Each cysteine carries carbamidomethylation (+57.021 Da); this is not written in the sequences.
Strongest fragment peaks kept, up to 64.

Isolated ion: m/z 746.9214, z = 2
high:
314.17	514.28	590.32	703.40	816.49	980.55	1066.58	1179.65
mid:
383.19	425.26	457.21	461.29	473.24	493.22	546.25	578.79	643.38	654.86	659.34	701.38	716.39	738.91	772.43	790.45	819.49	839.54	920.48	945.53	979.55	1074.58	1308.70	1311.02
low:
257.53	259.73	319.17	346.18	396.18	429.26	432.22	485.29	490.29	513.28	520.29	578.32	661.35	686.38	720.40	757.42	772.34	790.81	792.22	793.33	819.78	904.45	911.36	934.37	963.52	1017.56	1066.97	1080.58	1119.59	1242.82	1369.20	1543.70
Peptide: AIELSYILESNIK
How sure: 0.99
Next best: n/a
Monoisotopic mass: 1491.8185 Da; Mass error: +6.6 ppm; Explained intensity: 49%; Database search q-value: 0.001; Neutral mass: 1491.828 Da
Assigned peaks: 314.17 (b3), 490.29 (y8^2), 514.28 (b5), 590.32 (y5), 654.86 (y11^2), 659.34 (b6-H2O), 686.38 (y6-NH3), 703.40 (y6), 772.43 (b7-H2O), 790.45 (b7), 816.49 (y7), 979.55 (y8), 1066.58 (y9), 1119.59 (b10), 1179.65 (y10), 1308.70 (y11)

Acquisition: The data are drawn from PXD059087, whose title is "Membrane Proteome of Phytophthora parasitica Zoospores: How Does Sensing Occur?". organism=Phytophthora nicotianae. For digestion, trypsin was used. Acquisition instrument: timsTOF Pro.